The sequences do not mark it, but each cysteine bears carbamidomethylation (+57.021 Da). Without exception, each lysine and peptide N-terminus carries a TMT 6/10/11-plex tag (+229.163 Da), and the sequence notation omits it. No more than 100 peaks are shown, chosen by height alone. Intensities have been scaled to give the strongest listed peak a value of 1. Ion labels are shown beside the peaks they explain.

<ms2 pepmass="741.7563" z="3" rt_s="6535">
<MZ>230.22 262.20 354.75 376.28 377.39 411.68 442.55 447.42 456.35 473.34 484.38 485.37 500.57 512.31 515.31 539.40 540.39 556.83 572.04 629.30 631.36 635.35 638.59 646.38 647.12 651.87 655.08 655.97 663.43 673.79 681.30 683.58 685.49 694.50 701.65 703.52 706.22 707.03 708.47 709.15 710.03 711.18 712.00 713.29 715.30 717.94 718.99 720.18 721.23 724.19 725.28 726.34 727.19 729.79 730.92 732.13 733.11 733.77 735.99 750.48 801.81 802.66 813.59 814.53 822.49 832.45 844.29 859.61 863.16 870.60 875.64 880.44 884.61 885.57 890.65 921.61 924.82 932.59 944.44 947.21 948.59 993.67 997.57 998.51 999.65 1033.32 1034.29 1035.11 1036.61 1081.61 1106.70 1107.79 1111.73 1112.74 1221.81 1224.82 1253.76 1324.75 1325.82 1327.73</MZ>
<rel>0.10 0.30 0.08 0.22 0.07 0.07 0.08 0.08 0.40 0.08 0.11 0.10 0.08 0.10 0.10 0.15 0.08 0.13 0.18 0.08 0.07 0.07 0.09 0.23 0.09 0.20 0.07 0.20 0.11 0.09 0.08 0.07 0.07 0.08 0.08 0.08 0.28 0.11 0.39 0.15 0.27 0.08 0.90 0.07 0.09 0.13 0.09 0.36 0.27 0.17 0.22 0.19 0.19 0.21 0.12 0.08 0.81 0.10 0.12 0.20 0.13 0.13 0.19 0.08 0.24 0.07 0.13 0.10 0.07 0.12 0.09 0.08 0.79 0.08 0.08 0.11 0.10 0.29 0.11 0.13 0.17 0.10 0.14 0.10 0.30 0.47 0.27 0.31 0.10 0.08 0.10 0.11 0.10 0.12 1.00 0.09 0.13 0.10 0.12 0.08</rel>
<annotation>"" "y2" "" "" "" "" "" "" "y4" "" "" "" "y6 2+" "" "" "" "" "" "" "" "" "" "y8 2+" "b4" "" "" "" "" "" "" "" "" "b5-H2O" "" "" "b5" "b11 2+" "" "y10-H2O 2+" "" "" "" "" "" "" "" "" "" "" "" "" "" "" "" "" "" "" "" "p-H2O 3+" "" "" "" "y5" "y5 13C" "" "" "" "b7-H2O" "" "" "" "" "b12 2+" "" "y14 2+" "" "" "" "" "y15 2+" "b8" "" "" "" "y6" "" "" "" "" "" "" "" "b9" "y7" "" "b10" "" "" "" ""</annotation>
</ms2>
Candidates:
1) TLTTGSSAYLWKPPSR (confidence 0.99)
Mods: only the fixed ones | Calculated mass: 2222.2465 Da | Explained intensity: 25% | Backbone bonds with an ion: 10 of 15 | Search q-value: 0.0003 | Source protein: FYVE and coiled-coil domain-containing protein 1 (FYCO1, Q9BQS8) | Taxon: Homo sapiens | Observed mass: 2222.247 Da | Order not shown by the fragments: S6-A8, S15-R16

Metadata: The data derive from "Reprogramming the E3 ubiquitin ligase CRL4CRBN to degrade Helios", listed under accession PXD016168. Organism of origin: Homo sapiens. Protease used: trypsin. MS/MS on Orbitrap Fusion Lumos, fragmentation by CID. Expect fragment mass errors of up to 0.5 m/z.